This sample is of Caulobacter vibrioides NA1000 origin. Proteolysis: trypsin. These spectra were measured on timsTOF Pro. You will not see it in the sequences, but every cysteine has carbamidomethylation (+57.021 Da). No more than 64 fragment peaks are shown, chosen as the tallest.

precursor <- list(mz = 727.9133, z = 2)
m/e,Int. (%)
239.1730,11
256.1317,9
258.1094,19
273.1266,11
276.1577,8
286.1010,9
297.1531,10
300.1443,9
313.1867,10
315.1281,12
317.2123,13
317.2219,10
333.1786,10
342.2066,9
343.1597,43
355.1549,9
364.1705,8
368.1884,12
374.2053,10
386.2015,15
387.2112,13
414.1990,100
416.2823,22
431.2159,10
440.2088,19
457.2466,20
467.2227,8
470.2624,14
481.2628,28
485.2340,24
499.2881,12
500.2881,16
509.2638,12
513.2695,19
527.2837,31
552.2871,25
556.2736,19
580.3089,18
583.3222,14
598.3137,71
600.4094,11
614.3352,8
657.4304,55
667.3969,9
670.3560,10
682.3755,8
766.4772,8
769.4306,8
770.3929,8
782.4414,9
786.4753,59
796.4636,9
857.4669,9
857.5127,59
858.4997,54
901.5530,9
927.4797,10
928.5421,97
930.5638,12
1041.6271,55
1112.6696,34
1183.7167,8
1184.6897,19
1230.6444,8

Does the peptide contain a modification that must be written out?
No.

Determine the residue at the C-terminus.
It is lysine (K).

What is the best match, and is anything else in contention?
DGVAALAAEGALVAVK
Reliability: high, 99%

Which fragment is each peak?
258.1094: int. AEG
317.2219: y3
343.1597: b4
386.2015: a5
414.1990: b5
416.2823: y4
499.2881: a6
509.2638: b6-H2O
527.2837: b6
580.3089: b7-H2O
598.3137: b7
600.4094: y6
657.4304: y7
769.4306: y8-NH3
786.4753: y8
857.5127: y9
928.5421: y10
1041.6271: y11
1112.6696: y12
1183.7167: y13

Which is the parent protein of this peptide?
Cytoplasmic protein (CCNA_03433, A0A0H3CD31), residues 244 to 259.

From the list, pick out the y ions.
y3, y4, y6, y7, y8, y9, y10, y11, y12 and y13.

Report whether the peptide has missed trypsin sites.
Zero.